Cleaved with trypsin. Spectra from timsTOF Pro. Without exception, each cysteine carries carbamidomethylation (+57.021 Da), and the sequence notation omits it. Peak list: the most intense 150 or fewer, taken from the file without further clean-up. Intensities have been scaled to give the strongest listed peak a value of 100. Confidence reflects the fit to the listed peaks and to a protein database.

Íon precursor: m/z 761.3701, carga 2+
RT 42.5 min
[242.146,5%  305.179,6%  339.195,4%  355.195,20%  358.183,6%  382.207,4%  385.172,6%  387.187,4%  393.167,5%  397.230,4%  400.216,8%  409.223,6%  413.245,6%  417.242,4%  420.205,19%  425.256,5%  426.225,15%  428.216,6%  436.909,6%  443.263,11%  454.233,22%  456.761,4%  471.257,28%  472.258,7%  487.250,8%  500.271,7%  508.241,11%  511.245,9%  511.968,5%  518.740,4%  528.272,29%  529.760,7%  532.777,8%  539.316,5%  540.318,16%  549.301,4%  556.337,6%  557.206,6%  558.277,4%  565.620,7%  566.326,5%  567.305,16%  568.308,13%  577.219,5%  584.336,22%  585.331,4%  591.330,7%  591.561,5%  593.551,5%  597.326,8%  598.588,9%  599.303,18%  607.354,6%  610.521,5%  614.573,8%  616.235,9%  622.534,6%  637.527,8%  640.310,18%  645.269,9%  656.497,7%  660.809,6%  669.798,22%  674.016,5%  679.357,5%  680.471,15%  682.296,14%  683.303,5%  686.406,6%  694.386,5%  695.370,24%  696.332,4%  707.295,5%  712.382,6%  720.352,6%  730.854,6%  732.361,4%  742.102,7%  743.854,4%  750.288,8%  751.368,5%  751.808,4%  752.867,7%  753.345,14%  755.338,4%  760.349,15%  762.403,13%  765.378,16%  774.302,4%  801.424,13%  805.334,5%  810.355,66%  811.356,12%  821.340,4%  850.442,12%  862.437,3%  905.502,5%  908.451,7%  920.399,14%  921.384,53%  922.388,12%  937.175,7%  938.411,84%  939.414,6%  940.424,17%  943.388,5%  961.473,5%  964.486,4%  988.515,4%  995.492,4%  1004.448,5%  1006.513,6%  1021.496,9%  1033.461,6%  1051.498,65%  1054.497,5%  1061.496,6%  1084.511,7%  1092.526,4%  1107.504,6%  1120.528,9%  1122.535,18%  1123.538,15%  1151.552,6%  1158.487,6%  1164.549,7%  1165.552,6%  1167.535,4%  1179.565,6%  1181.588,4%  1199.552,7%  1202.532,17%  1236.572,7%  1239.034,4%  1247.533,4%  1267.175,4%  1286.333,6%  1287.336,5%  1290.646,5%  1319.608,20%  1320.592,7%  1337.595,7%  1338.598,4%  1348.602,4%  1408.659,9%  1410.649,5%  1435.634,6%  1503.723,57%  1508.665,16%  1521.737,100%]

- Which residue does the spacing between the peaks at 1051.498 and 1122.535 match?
  Delta = 71.037; match: alanine (A) (residue mass 71.037).

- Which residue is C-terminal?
  That is lysine (K).

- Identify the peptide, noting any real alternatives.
  1. IATNAIQGADFDASK (prob. 0.99)

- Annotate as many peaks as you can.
  1521.737 (parent); 938.411 (y9); 810.355 (y8); 1051.498 (y10); 921.384 (y9-17); 471.257 (b5); 695.370 (b7-17); 584.336 (b6); 1319.608 (y13-18); 420.205 (y4); 1122.535 (y11); 567.305 (b6-17); 1123.538 (y11+i); 682.296 (y6); 920.399 (y9-18); 568.308 (b6-17+i); 811.356 (y8+i); 922.388 (y9-17+i); 1408.659 (y14); 400.216 (b4); 1199.552 (b12-18); 472.258 (b5+i); 752.867 (parent-17^2); 1236.572 (y12); 1320.592 (y13-17); 556.337 (a6); 660.809 (y13-17^2); 939.414 (y9+i); 305.179 (y3); 242.146 (internal IQ); 683.303 (y6+i); 566.326 (b6-18); 694.386 (b7-18); 382.207 (b4-18)

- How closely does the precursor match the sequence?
  The theoretical value, m/z 761.3808, yields a relative error of -14.1 ppm.

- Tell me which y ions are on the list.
  y3, y4, y6, y8, y9, y10, y11, y12 and y14.

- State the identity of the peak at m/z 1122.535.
  m/z 1122.535 represents y11, namely the last 11 residues (AIQGADFDASK), charge 1+.

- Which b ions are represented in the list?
  b4, b5 and b6.